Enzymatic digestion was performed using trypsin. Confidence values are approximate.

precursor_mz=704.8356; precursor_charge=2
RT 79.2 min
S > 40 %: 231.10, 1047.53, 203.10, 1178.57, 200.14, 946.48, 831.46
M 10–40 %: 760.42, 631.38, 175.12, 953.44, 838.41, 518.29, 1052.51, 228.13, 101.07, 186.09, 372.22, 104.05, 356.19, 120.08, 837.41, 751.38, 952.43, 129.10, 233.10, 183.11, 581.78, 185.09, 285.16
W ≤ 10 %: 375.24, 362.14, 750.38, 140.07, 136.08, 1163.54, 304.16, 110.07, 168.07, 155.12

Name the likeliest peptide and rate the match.
TEMTDAELTIER
Reliability: near certain

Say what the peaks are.
104.05 is Imm-M, 175.12 is y(1), 203.10 is a(2), 231.10 is b(2), 233.10 is MT internal, 304.16 is y(2), 362.14 is b(3), 518.29 is y(4), 631.38 is y(5), 760.42 is y(6), 831.46 is y(7), 946.48 is y(8), 1047.53 is y(9), 1178.57 is y(10)
Further peaks fit a co-eluting peptide: NIQVDSPYDISR (2+), giving 228.13 is b(2), 356.19 is b(3), 375.24 is y(3), 750.38 is y(6), 837.41 is y(7), 952.43 is y(8)